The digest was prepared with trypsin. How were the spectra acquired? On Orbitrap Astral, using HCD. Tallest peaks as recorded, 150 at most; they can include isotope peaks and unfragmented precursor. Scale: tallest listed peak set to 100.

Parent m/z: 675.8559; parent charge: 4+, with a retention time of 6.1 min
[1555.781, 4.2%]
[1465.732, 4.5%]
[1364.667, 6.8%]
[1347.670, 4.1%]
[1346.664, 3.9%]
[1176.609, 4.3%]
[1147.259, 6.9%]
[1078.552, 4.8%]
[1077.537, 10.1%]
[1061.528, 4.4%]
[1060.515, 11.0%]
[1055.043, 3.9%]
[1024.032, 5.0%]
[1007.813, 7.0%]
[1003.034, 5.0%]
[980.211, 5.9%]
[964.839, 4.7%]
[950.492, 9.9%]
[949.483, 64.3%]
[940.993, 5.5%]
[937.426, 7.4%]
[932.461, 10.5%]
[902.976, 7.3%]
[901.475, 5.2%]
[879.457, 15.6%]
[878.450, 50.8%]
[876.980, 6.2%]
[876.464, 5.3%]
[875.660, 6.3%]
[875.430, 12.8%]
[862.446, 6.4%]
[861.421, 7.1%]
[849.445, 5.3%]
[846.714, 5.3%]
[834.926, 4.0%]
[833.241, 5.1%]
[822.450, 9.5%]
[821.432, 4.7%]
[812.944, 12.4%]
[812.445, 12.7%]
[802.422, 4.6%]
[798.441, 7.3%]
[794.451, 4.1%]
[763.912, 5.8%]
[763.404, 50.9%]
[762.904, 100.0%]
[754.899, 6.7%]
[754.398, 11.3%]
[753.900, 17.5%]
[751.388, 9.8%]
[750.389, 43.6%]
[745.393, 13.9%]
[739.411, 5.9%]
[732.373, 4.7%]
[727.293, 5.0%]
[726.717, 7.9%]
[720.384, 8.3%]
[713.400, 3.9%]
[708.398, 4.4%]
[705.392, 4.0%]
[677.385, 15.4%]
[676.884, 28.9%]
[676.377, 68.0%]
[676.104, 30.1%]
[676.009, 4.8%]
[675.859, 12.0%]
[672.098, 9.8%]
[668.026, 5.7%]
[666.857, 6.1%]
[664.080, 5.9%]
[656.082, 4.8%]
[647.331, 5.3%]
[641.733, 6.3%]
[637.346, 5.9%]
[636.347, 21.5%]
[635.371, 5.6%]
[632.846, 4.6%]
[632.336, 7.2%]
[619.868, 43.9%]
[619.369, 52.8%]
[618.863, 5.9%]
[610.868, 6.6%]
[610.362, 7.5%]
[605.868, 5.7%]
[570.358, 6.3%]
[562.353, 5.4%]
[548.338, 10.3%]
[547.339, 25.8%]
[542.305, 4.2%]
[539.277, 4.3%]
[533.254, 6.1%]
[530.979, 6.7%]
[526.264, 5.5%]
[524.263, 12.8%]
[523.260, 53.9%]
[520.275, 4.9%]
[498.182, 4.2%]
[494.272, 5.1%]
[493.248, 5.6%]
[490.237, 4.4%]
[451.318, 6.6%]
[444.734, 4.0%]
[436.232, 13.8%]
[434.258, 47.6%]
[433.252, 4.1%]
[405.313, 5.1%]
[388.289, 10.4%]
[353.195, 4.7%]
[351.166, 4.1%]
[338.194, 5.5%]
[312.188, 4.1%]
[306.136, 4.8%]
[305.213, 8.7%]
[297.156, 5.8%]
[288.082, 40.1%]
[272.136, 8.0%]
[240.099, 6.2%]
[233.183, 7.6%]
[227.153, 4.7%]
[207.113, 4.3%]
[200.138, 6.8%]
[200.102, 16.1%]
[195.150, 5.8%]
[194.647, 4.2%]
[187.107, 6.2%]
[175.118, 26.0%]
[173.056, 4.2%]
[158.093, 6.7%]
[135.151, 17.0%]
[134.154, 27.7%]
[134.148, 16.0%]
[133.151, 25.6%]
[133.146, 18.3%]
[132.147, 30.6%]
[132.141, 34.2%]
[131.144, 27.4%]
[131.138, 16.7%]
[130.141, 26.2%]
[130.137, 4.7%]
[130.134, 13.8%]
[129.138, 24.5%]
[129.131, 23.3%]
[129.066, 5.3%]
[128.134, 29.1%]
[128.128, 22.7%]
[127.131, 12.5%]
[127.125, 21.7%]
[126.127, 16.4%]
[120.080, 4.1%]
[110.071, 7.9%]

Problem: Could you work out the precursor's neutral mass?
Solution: 2699.394 Da, which is the difference m/z − 1.00728 multiplied by 4.

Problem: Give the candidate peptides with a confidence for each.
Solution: [+304.2071]-ELEEK[+304.2071]DGDVQAGANLSFNR
ID confidence: very strong, 99%

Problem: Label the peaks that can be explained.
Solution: F immonium at 120.08, reporter at 126.13, reporter at 127.13, reporter at 127.13, reporter at 128.13, reporter at 128.13, int. AG at 129.07, reporter at 129.13, reporter at 129.14, reporter at 130.13, reporter at 130.14, reporter at 130.14, reporter at 131.14, reporter at 131.14, reporter at 132.14, reporter at 132.15, reporter at 133.15, reporter at 133.15, reporter at 134.15, reporter at 134.15, reporter at 135.15, y1-NH3 at 158.09, int. DG at 173.06, y1 at 175.12, int. QA at 200.10, y2-NH3 at 272.14, int. DGD at 288.08, cleaved tag at 305.21, b1 at 434.26, y3 at 436.23, y4 at 523.26, y4+i at 524.26, y10^2 at 539.28, b2 at 547.34, int. K[+304.2071]D at 548.34, int. EK[+304.2071] at 562.35, b5-H2O^2 at 610.36, b5-H2O^2+i at 610.87, b5^2 at 619.37, b5^2+i at 619.87, y5 at 636.35, y5+i at 637.35, precursor^4 at 675.86, precursor^4+i at 676.10, b7^2 at 705.39, int. K[+304.2071]DGD at 720.38, y6-H2O at 732.37, y6 at 750.39, y6+i at 751.39, b8-H2O^2 at 753.90, b8-H2O^2+i at 754.40, b8-H2O^2+2i at 754.90, b8^2 at 762.90, b8^2+i at 763.40, b8^2+2i at 763.91, b9^2 at 812.45, b9^2+i at 812.94, y7 at 821.43, y8-NH3 at 861.42, b10^2 at 876.46, y8 at 878.45, y8+i at 879.46, b11-H2O^2 at 902.98, y9-NH3 at 932.46, y9 at 949.48, y9+i at 950.49, b14-H2O^2 at 1024.03, y10-NH3 at 1060.52, y10 at 1077.54, y11 at 1176.61

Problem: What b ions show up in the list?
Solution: b1, b2, b5, b7, b8, b9 and b10.

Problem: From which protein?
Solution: Cytoplasmic dynein 1 intermediate chain 1 (DYNC1I1, O14576), residues 259 to 277.

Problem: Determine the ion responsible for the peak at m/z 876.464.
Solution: mz=876.464; ion=b10^2; description=the first 10 residues (ELEEKDGDVQ), charge 2+